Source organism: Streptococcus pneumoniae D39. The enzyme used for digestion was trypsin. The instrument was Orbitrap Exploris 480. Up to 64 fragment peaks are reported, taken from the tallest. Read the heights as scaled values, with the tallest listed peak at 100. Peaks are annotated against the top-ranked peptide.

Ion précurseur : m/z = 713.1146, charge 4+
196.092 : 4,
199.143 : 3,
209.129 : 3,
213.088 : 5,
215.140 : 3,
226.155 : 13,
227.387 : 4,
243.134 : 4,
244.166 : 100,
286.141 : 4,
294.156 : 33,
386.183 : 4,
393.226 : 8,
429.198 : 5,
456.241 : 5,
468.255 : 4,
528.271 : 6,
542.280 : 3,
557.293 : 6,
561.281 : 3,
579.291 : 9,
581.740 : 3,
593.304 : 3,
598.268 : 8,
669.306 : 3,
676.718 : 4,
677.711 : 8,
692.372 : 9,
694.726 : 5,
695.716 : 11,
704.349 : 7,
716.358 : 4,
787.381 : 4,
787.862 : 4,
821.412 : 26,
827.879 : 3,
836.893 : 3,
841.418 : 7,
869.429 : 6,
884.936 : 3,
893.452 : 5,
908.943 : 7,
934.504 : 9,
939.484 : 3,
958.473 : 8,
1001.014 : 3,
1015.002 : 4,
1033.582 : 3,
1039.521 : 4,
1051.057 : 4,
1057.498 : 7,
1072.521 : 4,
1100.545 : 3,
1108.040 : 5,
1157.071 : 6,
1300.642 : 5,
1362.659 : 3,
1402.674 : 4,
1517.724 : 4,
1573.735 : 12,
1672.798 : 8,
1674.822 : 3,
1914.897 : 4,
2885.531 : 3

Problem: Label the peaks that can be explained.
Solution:
244.166	y2 +PK
456.241	y4 +PD
557.293	y5 +T
704.349	y6 +F
841.418	y7 +H
1300.642	y12
908.943	y17++
958.473	y18++ +V
1015.002	y19++ +I
294.156	b3 +GHV
393.226	b4 +V
579.291	b6 +AD
692.372	b7 +L
821.412	b8 +E
934.504	b9 +I
1033.582	b10 +V
869.429	b25+++
226.155	y2-H2O
561.281	b6-H2O
199.143	int(VV)
213.088	int(PD)
215.140	int(LE-CO)
243.134	int(LE)
286.141	int(VAD)
386.183	int(HFT)
429.198	int(ADLE)

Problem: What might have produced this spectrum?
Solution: GHVVADLEIVGDTDKTGTTVHFTPDPK
Confidence: 99%

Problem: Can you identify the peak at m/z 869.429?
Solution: m/z 869.429, ion b25+++, the first 25 residues (GHVVADLEIVGDTDKTGTTVHFTPD), charge 3+.